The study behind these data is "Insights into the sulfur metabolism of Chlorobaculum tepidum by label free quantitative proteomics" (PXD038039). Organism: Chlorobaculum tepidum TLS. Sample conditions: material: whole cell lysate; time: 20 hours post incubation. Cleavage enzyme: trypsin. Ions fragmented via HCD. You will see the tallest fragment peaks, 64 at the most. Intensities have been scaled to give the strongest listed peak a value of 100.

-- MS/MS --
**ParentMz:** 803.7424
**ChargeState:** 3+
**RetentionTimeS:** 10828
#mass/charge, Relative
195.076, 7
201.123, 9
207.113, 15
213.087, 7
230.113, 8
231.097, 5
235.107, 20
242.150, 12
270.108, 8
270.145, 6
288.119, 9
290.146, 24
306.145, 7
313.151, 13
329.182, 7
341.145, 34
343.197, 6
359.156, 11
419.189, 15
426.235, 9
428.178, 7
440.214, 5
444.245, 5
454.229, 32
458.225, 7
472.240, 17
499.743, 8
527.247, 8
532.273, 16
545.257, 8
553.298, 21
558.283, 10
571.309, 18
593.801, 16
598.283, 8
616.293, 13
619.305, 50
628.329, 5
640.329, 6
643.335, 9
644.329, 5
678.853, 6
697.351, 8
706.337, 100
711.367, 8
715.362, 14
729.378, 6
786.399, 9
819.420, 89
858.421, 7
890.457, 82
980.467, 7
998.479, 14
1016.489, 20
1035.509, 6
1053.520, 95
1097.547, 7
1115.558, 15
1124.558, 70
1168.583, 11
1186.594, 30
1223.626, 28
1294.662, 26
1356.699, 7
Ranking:
- ETGALVSAETGVAVAYAISSLEDR, confident
PTMs: none
Formula: C103H169N27O39
Precursor mass error: -0.7 ppm
Explained intensity: 84%
Cleavages seen: 19 of 23
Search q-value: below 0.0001
Source protein: Large ribosomal subunit assembly factor BipA (typA, Q8KCJ5)
Residues: 485-508
Protein's organism: Chlorobaculum tepidum
Precursor neutral mass: 2408.205 Da
Order taken from the database: E1-T2, S7-A8, T10-G11, D23-R24
Identified fragments: 201.123 -> int. IS, 207.113 -> int. AY-28, 213.087 -> b2-18, 230.113 -> int. TGA, 231.097 -> b2, 235.107 -> int. AY, 242.150 -> int. GAL, 270.108 -> b3-18, 288.119 -> b3, 290.146 -> y2, 306.145 -> int. AYA, 329.182 -> int. TGVA, 341.145 -> b4-18, 343.197 -> int. TGAL, 359.156 -> b4, 419.189 -> y3, 444.245 -> a5, 454.229 -> b5-18, 472.240 -> b5, 532.273 -> y4, 553.298 -> b6-18, 571.309 -> b6, 619.305 -> y5, 640.329 -> b7-18, 706.337 -> y6, 711.367 -> b8-18, 729.378 -> b8, 819.420 -> y7, 858.421 -> b9, 890.457 -> y8, 998.479 -> b11-18, 1016.489 -> b11, 1035.509 -> y9-18, 1053.520 -> y9, 1097.547 -> b12-18, 1115.558 -> b12, 1124.558 -> y10, 1168.583 -> b13-18, 1186.594 -> b13, 1223.626 -> y11, 1294.662 -> y12, 1356.699 -> b15